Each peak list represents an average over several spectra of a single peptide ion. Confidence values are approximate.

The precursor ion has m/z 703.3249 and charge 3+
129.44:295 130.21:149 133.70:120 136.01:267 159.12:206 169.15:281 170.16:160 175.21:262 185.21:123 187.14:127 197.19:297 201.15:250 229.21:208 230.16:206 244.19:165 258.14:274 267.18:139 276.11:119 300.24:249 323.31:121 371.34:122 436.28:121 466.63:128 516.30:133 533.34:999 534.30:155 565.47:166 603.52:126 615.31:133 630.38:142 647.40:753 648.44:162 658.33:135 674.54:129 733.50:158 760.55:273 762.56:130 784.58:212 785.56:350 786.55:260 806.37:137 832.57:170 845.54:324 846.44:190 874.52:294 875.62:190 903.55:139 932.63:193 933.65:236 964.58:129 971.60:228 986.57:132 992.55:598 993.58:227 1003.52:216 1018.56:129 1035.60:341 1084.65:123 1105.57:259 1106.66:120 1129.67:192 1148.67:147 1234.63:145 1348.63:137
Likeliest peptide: KLEEDDDFLENLNPC(+57.02)TR [very high]
Ions assigned: y1 (175.21); y4++ (267.18); y2 (276.11); b3 (371.34); y3 (436.28); y4-NH3 (516.30); y4 (533.34); y4 isotope (534.30); b5 (615.31); y5-NH3 (630.38); y5 (647.40); y5 isotope (648.44); y6 (760.55); b7 (845.54); b7 isotope (846.44); y7 (874.52); y7 isotope (875.62); y8-NH3 (986.57); b8 (992.55); b8 isotope (993.58); y8 (1003.52); b9 (1105.57); b9 isotope (1106.66); b10 (1234.63); b11 (1348.63)

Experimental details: Source organism: Zea mays. The peptide ions were fragmented by HCD. The fragment scans are low resolution (about ±0.5 m/z).